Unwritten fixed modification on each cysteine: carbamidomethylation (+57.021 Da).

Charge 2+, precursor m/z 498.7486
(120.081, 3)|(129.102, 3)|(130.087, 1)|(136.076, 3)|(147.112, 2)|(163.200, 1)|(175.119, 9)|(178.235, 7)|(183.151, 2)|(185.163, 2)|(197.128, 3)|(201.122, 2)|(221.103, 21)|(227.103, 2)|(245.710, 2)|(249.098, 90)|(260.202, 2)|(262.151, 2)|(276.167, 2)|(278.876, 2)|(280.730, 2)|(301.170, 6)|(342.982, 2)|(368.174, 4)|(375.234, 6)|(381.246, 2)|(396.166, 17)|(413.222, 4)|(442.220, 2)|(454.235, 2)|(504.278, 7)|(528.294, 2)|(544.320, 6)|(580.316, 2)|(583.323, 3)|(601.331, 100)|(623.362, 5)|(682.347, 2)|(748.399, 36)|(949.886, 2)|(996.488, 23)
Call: [-17.0265]-QHFPELSR
Confidence in the match: 0.99
Modifications: cyclisation to pyroglutamate on the N-terminus; Molecular formula: C45H65N13O13; Calculated monoisotopic mass: 995.4825 Da; Matched intensity: 84%; Cleavages seen: 6 of 7; Organism: Trichoplusia ni; Observed mass: 995.483 Da; Stretches of unproven order: Q1-H2
Fragment matches:
601.331 → y5
249.098 → b2
748.399 → y6
996.488 → p
221.103 → a2
396.166 → b3
175.119 → y1
504.278 → y4
375.234 → y3
301.170 → y5(2+)
368.174 → b6(2+)
120.081 → imm F
583.323 → y5-H2O
227.103 → int PE
201.122 → int LS
262.151 → y2

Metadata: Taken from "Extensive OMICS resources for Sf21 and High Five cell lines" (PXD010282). The study covers Spodoptera frugiperda and Trichoplusia ni. Sample conditions: strain: High Five; material: cells; extract: tryptic peptides, high pH reversed-phase prefractionated; method: MaxQuant Andromeda peak list, HCD FTMS. Peptides were produced with trypsin as the protease. Charge deconvolution was applied to those fragments whose charge was readable.